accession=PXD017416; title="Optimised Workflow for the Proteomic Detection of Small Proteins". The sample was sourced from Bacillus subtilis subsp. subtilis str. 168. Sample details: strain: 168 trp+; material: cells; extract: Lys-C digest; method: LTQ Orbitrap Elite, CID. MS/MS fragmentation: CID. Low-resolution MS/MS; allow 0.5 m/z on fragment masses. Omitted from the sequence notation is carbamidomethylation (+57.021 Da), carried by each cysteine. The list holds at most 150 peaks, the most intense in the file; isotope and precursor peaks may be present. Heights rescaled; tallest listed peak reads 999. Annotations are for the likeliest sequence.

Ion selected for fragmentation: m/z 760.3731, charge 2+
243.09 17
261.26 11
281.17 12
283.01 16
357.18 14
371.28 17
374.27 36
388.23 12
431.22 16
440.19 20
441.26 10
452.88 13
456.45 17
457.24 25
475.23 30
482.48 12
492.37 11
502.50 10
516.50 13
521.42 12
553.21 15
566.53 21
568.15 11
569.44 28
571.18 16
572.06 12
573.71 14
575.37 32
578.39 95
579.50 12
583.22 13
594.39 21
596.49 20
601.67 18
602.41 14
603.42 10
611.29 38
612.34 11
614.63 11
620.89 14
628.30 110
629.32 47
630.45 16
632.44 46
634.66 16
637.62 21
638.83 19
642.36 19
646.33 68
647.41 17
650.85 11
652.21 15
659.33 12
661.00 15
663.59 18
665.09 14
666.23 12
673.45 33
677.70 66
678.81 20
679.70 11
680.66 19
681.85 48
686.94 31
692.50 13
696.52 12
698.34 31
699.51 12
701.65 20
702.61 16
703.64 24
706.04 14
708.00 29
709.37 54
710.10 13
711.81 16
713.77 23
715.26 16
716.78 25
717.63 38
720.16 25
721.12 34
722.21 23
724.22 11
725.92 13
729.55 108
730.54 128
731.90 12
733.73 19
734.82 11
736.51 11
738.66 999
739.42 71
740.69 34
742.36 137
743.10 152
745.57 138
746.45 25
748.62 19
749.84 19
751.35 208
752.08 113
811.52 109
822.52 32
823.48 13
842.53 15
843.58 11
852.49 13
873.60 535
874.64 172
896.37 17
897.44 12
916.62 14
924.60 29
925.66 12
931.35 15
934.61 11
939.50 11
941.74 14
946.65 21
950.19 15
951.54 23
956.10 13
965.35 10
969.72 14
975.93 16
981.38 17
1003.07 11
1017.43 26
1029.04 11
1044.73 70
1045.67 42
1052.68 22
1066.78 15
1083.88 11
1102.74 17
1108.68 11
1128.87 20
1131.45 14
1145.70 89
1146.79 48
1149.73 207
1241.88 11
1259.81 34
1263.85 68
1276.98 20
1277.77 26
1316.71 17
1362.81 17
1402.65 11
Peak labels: 440.19 [a4], 569.44 [y5], 575.37 [y10++], 578.39 [b5-H2O], 579.50 [b5-H2O 13C], 596.49 [b5], 632.44 [y11++], 698.34 [y6], 699.51 [y6 13C], 709.37 [b6], 751.35 [p-H2O++], 811.52 [y7], 822.52 [b7], 823.48 [b7 13C], 924.60 [y8], 925.66 [y8 13C], 951.54 [b8], 1052.68 [y9], 1149.73 [y10], 1263.85 [y11]
Likeliest peptide: (+43.01)-NVNPQIIESYDGK
Estimated confidence: very likely, 90%
Matched intensity: 18% | Bond coverage: 7 of 12 | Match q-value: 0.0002 | Source protein: Peptidase T (pepT, P55179) | Order not shown by the fragments: N1-V2, S9-K13